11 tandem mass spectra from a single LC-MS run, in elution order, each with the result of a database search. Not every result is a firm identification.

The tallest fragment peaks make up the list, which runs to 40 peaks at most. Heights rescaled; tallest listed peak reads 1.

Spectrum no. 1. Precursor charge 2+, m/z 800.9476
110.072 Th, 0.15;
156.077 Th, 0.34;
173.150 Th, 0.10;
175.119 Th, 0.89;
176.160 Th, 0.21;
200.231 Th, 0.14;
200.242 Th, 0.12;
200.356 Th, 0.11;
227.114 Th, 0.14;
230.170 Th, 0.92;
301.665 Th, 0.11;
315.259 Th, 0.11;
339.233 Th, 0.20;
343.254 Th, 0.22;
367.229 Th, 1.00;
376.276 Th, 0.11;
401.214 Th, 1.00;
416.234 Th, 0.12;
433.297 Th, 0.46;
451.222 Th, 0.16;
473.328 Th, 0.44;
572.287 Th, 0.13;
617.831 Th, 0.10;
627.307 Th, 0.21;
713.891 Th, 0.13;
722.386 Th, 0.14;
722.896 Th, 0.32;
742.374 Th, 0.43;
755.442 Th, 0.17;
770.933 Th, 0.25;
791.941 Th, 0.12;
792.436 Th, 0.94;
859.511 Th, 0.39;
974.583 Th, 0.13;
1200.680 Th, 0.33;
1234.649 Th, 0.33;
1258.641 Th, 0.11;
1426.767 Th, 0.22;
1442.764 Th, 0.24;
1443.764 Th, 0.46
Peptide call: [TMT6plex]-LC[Carbamidomethyl]NK[TMT6plex]PEPER - possible
Observed mass: 1599.881 Da
Peak annotations: 175.119 y1; 230.170 tag ion; 315.259 a1; 343.254 b1; 401.214 y3; 627.307 y5; 713.891 b8^2+; 791.941 p-18^2+; 792.436 p-17^2+; 974.583 b4; 1200.680 b6; 1258.641 y8; 1426.767 b8

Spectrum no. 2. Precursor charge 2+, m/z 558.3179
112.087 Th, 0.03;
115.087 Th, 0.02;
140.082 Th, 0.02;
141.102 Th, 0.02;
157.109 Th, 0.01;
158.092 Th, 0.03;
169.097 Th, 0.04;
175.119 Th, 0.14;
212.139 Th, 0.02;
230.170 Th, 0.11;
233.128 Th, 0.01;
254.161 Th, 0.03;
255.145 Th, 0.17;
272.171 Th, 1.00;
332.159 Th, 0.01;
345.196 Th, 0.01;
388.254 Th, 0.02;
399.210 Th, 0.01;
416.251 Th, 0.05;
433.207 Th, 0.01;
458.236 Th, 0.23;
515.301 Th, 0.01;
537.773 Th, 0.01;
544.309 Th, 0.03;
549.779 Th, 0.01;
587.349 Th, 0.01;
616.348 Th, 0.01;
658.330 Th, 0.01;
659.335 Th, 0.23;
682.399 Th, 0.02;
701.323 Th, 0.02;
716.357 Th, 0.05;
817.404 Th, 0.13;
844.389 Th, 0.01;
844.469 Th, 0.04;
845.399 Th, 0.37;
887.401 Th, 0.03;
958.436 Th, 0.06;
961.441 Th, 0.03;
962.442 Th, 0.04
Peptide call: [TMT6plex]-DAVTVEPR - likely
Observed mass: 1114.621 Da
Peak annotations: 112.087 immonium R-17; 157.109 y1-18; 158.092 y1-17; 175.119 y1; 230.170 tag ion; 254.161 y2-18; 255.145 y2-17; 272.171 y2; 345.196 b1; 515.301 b3; 616.348 b4
Likely co-fragmented peptide: [TMT6plex]-WQDGEPR/2 at m/z 558.79, with 458.236 y4; 544.309 b2; 659.335 b3; 701.323 y6; 716.357 b4; 845.399 b5

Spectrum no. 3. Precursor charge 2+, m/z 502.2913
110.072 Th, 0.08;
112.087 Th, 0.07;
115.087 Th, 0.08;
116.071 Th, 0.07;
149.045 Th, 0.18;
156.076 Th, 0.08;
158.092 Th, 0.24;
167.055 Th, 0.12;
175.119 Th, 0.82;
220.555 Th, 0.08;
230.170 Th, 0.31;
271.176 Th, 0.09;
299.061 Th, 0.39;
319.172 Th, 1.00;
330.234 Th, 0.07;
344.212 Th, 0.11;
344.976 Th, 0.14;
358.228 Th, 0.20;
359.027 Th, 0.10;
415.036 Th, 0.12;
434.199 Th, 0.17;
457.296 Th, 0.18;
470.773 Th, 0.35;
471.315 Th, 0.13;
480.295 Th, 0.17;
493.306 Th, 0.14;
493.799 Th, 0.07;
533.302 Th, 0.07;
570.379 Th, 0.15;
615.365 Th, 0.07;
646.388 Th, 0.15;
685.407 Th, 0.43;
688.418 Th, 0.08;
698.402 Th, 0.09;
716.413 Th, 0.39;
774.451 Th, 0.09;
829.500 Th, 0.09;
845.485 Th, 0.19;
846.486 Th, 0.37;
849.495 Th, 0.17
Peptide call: unassigned
Observed mass: 1002.568 Da

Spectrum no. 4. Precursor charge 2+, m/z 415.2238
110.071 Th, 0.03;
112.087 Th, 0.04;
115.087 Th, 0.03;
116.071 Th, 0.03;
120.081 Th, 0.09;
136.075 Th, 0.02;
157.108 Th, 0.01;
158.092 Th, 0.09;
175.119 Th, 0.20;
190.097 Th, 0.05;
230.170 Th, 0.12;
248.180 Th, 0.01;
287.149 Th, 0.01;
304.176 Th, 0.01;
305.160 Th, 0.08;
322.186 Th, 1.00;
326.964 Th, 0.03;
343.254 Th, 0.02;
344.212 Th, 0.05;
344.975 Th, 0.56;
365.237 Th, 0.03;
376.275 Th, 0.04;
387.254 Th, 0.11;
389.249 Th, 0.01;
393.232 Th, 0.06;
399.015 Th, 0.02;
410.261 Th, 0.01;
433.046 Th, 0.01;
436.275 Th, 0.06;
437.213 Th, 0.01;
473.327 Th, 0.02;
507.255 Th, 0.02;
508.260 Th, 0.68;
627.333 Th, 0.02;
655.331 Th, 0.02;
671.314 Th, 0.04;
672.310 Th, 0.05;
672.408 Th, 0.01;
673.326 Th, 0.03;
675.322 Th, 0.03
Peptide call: none found
Observed mass: 828.433 Da

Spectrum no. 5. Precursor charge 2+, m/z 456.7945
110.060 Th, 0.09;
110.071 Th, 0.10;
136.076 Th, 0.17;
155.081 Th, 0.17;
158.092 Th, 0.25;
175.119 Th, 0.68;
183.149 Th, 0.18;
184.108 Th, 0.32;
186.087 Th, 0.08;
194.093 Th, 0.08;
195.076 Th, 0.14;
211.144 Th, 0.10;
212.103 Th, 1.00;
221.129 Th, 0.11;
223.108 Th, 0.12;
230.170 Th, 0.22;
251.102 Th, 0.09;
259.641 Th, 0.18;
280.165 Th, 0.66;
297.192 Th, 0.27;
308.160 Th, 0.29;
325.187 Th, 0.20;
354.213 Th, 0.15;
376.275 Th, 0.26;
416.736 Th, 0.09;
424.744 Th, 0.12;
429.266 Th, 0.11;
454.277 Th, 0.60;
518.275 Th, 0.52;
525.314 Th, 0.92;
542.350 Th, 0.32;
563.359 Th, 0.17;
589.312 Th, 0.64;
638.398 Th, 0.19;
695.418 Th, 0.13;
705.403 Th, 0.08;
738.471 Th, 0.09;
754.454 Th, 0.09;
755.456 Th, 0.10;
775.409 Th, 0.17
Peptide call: [TMT6plex]-AAGIPVR - probable
Bonds covered: 3 of 6
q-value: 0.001
Observed mass: 911.574 Da
Peak annotations: 158.092 y1-17; 175.119 y1; 230.170 tag ion; 354.213 y3-17; 429.266 b3; 542.350 b4; 738.471 b6

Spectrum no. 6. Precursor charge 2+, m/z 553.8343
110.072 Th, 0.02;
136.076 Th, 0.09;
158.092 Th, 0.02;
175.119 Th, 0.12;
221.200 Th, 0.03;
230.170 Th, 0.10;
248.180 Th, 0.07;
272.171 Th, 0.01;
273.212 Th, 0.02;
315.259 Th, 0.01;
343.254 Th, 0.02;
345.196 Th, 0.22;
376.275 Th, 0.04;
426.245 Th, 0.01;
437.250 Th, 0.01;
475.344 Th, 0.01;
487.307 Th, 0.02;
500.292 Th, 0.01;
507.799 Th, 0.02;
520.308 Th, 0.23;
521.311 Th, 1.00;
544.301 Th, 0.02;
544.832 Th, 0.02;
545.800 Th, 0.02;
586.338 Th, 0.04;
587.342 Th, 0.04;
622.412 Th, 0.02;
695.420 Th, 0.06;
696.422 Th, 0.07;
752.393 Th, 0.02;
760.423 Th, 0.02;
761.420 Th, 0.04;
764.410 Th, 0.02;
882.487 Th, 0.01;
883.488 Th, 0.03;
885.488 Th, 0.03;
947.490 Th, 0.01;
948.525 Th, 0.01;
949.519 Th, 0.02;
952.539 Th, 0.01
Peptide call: not identified
Observed mass: 1105.654 Da

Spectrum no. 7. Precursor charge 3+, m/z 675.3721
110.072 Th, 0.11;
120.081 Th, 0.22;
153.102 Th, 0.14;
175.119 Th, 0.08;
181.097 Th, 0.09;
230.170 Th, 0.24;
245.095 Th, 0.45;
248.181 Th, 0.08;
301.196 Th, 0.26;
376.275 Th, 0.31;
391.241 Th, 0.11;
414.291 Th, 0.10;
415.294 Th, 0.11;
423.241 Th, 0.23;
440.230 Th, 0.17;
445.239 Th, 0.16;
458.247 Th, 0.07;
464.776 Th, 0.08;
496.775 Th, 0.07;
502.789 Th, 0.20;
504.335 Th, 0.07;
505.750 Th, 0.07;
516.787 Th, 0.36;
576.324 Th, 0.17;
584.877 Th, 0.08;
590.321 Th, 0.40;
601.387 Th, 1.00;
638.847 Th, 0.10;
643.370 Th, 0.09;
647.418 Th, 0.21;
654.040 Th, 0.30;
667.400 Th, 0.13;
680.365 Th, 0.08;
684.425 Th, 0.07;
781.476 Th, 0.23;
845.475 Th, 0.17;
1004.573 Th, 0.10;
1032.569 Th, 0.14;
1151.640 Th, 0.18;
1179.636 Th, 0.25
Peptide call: [TMT6plex]-REGYTPVFPM[Oxidation]PQK[TMT6plex] - confident
Bonds covered: 6 of 12
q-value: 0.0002
Observed mass: 2023.094 Da
Peak annotations: 120.081 immonium F; 230.170 tag ion; 245.095 int PM[Oxidation]; 301.196 y3^2+; 376.275 y1; 391.241 y5-64^2+; 423.241 y5^2+; 458.247 b6-18^2+; 464.776 y6-64^2+; 496.775 y6^2+; 504.335 y2; 516.787 b7^2+; 590.321 b8^2+; 601.387 y3; 638.847 b9^2+; 654.040 p-64^3+; 684.425 y4-64; 781.476 y5-64; 845.475 y5; 1004.573 a7; 1032.569 b7; 1151.640 a8; 1179.636 b8

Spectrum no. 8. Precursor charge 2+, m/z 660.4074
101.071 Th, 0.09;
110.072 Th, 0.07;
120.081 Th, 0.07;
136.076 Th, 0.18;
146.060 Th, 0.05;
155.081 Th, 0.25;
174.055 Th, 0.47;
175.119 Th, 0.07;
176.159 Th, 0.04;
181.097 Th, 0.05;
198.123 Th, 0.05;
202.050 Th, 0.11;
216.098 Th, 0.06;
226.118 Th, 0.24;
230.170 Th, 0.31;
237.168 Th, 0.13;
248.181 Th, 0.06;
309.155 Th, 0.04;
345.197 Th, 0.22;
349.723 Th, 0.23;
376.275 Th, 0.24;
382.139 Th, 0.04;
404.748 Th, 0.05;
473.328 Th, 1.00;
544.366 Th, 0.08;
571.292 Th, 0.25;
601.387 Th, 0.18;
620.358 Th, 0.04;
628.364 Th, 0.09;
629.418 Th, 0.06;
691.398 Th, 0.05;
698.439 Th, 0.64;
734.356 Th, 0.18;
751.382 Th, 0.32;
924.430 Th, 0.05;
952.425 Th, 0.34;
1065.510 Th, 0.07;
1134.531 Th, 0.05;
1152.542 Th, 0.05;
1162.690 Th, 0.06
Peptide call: [TMT6plex]-YNLAGPVK[TMT6plex] - probable; alternatively [TMT6plex]-YNLAGVPK[TMT6plex] - unlikely
The order of two neighbouring residues is in doubt.
Bonds covered: 3 of 7
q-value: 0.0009
Observed mass: 1318.800 Da
Peak annotations (first sequence): 136.076 immonium Y; 230.170 tag ion; 376.275 y1; 620.358 b3; 629.418 y4; 691.398 b4

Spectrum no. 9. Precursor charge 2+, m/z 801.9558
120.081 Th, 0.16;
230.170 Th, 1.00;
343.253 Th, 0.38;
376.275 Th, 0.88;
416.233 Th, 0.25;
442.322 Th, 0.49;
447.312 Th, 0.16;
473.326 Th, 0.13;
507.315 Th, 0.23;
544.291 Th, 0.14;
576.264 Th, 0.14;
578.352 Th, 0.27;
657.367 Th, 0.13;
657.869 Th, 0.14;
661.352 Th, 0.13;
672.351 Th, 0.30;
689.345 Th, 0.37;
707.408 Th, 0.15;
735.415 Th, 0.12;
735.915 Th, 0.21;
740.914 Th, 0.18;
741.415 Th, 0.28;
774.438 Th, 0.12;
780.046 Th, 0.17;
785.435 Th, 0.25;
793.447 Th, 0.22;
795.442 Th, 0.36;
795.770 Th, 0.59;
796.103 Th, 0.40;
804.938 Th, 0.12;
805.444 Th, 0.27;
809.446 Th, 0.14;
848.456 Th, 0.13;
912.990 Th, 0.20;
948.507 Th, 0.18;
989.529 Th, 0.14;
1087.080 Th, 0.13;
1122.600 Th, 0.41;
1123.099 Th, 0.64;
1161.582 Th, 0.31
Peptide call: [TMT6plex]-LVPTDIEDDK[TMT6plex] - possible
Observed mass: 1601.897 Da
Peak annotations: 230.170 tag ion; 343.253 b1; 376.275 y1; 442.322 b2; 848.456 y5; 1161.582 y8

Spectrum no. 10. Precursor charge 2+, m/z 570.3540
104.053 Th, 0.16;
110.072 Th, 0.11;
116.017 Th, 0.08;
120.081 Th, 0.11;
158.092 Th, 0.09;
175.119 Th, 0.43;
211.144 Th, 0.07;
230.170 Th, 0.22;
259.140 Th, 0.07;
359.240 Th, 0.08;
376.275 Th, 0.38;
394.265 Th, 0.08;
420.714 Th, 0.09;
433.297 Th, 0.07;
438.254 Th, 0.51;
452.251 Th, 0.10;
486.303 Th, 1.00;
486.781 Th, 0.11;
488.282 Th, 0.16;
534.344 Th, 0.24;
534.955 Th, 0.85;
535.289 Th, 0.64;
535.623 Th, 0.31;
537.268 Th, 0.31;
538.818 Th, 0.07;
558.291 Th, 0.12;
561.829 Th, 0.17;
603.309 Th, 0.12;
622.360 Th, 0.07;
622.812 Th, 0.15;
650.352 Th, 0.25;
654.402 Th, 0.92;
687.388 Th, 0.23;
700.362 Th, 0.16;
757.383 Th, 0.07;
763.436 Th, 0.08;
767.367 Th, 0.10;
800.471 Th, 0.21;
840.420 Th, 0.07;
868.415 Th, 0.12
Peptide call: no confident match
Observed mass: 1138.693 Da

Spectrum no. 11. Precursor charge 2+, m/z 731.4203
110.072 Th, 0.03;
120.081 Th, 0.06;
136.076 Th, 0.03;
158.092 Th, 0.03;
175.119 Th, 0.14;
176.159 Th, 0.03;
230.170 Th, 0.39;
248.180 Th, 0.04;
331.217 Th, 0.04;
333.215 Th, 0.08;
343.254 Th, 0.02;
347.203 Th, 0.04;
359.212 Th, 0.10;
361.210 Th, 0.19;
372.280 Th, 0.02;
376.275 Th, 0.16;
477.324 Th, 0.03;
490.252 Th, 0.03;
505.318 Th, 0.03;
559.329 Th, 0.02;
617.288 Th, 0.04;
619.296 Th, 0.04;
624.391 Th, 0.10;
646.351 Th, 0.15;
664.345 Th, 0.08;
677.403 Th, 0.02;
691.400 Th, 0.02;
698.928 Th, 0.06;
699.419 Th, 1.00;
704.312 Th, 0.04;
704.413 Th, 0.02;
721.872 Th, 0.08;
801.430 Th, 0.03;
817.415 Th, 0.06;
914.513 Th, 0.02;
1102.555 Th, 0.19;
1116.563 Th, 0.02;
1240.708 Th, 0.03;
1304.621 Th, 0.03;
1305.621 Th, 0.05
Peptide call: [TMT6plex]-ETVQNILM[Oxidation]LR - probable
Bonds covered: 5 of 9
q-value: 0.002
Observed mass: 1460.826 Da
Peak annotations: 158.092 y1-17; 175.119 y1; 230.170 tag ion; 331.217 a1; 359.212 b1; 559.329 b3; 699.419 p-64^2+; 801.430 b5; 914.513 b6
Likely co-fragmented peptide: [TMT6plex]-MPLMDGLEATR/2 at m/z 731.88, with 347.203 y3; 646.351 y6; 817.415 b5; 1102.555 y10; 1116.563 b8

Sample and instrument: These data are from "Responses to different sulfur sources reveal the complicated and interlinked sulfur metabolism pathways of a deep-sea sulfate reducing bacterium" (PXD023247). The analysed material came from Oceanidesulfovibrio marinus. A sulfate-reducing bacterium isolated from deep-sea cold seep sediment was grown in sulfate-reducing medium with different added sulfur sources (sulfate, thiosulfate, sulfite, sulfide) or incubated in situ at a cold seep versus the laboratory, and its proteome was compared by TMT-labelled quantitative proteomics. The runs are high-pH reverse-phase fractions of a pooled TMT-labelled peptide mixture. Conditions of this sample: run type: fraction series; strain: CS1; material: cells. Peptides were generated by digestion with trypsin. Instrument = Q Exactive Plus; fragmentation = HCD.